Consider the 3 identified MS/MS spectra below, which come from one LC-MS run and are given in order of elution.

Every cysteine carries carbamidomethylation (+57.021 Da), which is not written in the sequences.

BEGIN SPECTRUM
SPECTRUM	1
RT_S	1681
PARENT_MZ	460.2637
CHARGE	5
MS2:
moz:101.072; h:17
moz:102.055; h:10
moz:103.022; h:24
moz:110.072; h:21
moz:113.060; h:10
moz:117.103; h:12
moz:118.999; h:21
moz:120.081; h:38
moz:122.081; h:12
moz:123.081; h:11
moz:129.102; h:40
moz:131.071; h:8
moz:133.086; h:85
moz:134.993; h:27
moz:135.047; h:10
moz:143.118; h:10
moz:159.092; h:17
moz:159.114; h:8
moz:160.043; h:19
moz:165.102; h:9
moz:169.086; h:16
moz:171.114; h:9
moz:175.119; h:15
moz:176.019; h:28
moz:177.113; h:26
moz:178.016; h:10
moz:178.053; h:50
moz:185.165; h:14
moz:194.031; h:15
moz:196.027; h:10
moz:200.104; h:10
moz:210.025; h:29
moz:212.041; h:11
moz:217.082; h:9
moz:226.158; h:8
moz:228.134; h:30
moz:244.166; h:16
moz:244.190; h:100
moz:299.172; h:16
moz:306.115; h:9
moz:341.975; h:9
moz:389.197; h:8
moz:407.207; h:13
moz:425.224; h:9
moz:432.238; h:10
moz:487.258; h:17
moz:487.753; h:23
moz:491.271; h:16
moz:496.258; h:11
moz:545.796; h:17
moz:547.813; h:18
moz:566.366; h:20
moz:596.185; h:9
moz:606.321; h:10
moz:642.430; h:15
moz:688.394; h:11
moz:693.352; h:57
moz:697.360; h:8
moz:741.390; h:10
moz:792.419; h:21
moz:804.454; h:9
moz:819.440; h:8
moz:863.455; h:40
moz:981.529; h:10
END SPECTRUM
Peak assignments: 101.072 Q immonium, 102.055 E immonium, 129.102 b2++, 175.119 y1, 299.172 internal VQA, 487.258 y9-H2O++, 487.753 y9-NH3++, 491.271 b10++, 496.258 y9++, 545.796 y10++, 547.813 b11++, 606.321 y5, 693.352 y6, 792.419 y7, 863.455 y8, 981.529 b10
Possible peptides:
#1 KKPAGPSVSELIVQAVSSSKER - 0.90

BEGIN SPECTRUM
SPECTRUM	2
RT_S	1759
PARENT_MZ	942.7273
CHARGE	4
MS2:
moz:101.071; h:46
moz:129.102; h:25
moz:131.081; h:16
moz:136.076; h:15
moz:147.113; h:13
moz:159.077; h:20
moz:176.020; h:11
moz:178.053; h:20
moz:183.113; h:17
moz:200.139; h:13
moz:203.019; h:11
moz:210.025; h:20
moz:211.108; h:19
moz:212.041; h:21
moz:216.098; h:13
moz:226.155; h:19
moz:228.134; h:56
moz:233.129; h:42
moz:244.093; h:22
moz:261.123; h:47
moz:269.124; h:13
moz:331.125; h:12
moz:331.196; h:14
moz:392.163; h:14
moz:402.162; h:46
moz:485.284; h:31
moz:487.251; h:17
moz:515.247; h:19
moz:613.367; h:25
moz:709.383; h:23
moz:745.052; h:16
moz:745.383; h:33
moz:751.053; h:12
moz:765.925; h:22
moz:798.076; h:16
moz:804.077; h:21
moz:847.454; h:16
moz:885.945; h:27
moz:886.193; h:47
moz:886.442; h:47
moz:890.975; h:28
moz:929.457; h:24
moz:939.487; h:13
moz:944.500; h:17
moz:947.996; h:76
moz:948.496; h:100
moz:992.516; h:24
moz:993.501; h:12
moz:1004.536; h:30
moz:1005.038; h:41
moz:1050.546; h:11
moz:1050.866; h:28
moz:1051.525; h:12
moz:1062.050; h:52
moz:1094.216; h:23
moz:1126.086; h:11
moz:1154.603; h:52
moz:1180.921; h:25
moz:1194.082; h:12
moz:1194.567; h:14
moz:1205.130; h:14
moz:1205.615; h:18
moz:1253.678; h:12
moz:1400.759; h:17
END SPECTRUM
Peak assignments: 101.071 Q immonium, 129.102 y1-H2O, 136.076 Y immonium, 147.113 y1, 200.139 a2, 211.108 b2-NH3, 228.134 b2, 885.945 y30++++, 886.193 y30++++ isotope, 886.442 y30++++ 2nd isotope, 929.457 y8, 992.516 y25+++, 1050.546 y27+++, 1094.216 y28+++, 1154.603 y10, 1180.921 y30+++, 1253.678 y11
Possible peptides:
#1 INPYMSSPCHIEMILTEKEQIVPKPEEEVAQK - 0.90

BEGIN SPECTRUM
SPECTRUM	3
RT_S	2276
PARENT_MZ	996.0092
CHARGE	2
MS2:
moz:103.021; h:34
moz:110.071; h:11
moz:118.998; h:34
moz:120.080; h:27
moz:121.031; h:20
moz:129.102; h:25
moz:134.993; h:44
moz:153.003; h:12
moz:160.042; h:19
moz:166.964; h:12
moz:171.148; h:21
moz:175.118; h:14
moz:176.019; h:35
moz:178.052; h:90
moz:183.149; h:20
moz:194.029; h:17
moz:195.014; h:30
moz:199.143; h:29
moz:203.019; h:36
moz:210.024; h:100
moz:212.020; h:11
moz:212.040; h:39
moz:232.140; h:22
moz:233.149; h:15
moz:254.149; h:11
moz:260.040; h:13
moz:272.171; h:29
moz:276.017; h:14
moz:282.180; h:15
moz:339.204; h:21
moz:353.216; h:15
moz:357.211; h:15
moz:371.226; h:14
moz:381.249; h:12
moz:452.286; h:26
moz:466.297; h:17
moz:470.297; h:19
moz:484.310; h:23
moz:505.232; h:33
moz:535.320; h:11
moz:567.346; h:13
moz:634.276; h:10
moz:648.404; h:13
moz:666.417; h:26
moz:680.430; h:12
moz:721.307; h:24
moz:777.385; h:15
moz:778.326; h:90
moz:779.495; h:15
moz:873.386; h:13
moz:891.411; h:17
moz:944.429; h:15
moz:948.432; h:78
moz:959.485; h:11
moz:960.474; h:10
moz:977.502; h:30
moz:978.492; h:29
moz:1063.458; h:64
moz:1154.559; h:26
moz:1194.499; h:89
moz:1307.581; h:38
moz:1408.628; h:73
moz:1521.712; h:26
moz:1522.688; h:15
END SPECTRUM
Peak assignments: 171.148 a2, 175.118 y1, 199.143 b2, 232.140 y2, 339.204 b4-H2O, 357.211 b4, 371.226 internal VASL, 452.286 b5-H2O, 470.297 b5, 505.232 y5, 634.276 y6, 666.417 b7-H2O, 721.307 y7, 778.326 y8, 779.495 b8-H2O, 891.411 y9, 948.432 y10, 1063.458 y11, 1194.499 y12, 1307.581 y13, 1408.628 y14, 1521.712 y15
Possible peptides:
#1 VVASLLTLMDGIGSEGSEGR - 0.99

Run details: Origin (species): Mus musculus. The study asks what the late chromatoid body does in elongating mouse spermatids, by identifying proteins that interact with its marker kinase TSSK2. TSSK2 complexes were immunoprecipitated from adult mouse testis lysate in two replicates and compared with a control mouse IgG immunoprecipitation by LC-MS/MS. Conditions of this sample: strain: C57BL/6; material: testis lysate; treatment: anti-TSSK2 immunoprecipitation; extract: co-immunoprecipitation on Protein G beads. The sample was digested using trypsin. Fragmentation by HCD; spectra measured on Q Exactive HF.